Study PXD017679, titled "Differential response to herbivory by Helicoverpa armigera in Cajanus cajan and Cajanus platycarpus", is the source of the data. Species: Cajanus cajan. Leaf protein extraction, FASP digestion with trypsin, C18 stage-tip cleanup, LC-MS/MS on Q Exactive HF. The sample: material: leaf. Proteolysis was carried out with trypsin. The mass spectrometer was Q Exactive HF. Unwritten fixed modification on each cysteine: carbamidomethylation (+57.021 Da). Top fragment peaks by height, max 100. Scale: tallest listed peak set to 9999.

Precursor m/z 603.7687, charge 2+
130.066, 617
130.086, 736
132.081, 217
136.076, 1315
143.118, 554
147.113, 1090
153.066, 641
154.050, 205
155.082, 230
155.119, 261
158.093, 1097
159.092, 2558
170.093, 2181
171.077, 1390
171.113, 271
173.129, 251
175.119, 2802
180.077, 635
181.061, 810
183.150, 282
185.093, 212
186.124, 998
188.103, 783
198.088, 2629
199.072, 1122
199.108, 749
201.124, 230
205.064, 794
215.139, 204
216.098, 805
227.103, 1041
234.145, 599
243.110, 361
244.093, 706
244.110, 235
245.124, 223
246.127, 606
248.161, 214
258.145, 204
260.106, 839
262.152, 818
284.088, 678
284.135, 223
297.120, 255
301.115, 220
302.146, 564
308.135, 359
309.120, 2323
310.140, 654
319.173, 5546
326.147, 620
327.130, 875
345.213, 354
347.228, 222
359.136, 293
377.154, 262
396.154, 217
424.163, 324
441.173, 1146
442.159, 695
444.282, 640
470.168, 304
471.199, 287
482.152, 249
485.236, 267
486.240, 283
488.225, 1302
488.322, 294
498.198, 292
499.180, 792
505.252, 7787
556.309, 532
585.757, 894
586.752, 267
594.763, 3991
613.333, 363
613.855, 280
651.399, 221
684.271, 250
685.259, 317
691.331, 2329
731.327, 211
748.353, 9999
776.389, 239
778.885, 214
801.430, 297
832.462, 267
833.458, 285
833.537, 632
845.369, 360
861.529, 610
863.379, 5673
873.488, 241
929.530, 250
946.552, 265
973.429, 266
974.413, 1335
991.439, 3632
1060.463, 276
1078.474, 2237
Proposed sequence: QSQDGWWGSR
How sure: very strong
Elemental formula: C52H71N17O17
Calculated monoisotopic mass: 1205.5214 Da
Precursor error: +1.2 ppm
Share of listed intensity explained: 66%
Cleavages seen: 9 of 9
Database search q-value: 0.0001
From protein: Uncharacterized protein (KK1_004254, A0A151ST65)
Residues: 78-87
Taxon: Cajanus cajan
Ions assigned:
158.09 y1-NH3
159.09 imm. W
175.12 y1
188.10 a2
198.09 b2-H2O
199.07 b2-NH3
216.10 b2
244.09 internal QD
244.11 internal GW
245.12 y2-NH3
262.15 y2
301.12 internal QDG
302.15 y3-NH3
319.17 y3
326.15 b3-H2O
327.13 b3-NH3
359.14 internal DGW
441.17 b4-H2O
442.16 b4-NH3
488.23 y4-NH3
498.20 b5-H2O
499.18 b5-NH3
505.25 y4
594.76 parent-H2O^2+
684.27 b6-H2O
685.26 b6-NH3
691.33 y5
731.33 y6-NH3
748.35 y6
845.37 y7-H2O
863.38 y7
973.43 y8-H2O
974.41 y8-NH3
991.44 y8
1060.46 y9-H2O
1078.47 y9